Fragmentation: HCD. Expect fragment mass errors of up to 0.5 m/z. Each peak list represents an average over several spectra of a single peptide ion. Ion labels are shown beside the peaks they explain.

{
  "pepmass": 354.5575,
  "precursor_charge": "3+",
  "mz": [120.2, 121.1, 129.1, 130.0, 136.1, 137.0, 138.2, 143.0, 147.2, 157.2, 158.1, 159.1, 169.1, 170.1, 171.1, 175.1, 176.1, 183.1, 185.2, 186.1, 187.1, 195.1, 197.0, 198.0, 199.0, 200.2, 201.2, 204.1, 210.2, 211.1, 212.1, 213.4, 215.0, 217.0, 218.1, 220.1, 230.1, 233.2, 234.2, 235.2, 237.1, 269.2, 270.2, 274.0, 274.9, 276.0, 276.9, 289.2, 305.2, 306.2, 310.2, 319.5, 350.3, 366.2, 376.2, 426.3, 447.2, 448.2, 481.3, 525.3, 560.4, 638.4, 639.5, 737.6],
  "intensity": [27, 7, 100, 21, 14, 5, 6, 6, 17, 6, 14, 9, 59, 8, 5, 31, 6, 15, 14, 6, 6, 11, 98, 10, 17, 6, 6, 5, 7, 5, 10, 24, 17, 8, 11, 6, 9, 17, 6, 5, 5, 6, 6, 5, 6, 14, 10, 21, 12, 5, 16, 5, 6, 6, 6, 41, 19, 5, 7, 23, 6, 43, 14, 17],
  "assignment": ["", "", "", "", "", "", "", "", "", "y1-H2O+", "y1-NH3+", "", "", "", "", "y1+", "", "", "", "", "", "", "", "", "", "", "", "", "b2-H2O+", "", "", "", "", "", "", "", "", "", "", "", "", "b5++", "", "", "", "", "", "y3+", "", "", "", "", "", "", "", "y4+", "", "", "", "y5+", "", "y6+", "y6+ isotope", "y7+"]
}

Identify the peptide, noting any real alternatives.
KVPVLVHGGR
Match confidence: 0.99

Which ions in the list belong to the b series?
b5.